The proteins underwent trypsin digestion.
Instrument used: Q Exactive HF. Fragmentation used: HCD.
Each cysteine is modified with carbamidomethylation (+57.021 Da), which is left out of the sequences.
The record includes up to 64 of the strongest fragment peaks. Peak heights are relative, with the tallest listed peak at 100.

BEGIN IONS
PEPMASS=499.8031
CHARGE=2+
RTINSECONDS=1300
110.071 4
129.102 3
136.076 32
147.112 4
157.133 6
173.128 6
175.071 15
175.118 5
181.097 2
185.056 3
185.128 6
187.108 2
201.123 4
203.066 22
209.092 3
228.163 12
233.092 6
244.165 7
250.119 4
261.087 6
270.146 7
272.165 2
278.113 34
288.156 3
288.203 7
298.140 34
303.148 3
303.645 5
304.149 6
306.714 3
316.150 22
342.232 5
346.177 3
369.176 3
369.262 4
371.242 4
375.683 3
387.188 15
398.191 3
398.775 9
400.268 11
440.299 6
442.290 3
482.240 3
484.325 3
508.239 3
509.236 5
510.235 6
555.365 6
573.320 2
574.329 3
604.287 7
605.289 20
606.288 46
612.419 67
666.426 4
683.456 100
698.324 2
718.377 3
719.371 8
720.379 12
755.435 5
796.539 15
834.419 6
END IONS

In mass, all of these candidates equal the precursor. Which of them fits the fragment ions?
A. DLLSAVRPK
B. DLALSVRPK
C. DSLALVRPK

Best fit: C

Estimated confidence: 0.99
Peak assignments: 129.102 y1-H2O, 147.112 y1, 157.133 internal LA-CO, 173.128 internal SL-CO, 175.071 a2, 185.056 b2-H2O, 185.128 internal LA, 201.123 internal SL, 203.066 b2, 244.165 y2, 288.156 a3, 298.140 b3-H2O, 306.714 y5^2, 316.150 b3, 342.232 y6^2, 369.176 b4-H2O, 369.262 internal LVR, 387.188 b4, 398.775 y7^2, 400.268 y3, 440.299 internal ALVR, 442.290 y8^2, 612.419 y5, 666.426 y6-NH3, 683.456 y6, 755.435 b7, 796.539 y7